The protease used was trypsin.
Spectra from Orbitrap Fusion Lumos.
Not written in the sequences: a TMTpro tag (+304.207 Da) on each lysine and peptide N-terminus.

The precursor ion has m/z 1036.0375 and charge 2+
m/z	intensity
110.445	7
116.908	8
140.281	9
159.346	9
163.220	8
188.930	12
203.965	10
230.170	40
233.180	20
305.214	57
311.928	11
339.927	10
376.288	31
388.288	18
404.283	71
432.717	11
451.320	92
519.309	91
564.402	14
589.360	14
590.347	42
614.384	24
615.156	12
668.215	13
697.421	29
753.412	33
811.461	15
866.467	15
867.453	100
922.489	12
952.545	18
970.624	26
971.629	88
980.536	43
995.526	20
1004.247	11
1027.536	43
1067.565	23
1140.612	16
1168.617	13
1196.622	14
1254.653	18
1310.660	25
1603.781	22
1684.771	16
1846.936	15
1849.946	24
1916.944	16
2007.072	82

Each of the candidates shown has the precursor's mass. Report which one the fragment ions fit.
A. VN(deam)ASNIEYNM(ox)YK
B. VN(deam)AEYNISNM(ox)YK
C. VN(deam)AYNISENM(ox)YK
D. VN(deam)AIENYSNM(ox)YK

The answer is C. The number of matched b and y ions is 7 for A, 7 for B, 11 for C and 7 for D.

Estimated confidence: near certain
Peak labels: 867.453 = b5; 451.320 = y1; 519.309 = b2; 404.283 = b1; 305.214 = tag ion; 980.536 = b6; 1027.536 = y6-CH4SO; 590.347 = b3; 753.412 = b4; 376.288 = a1; 697.421 = y3-CH4SO; 1310.660 = b9; 614.384 = y2; 1067.565 = b7; 952.545 = a6; 811.461 = y4-CH4SO; 1196.622 = b8; 1168.617 = a8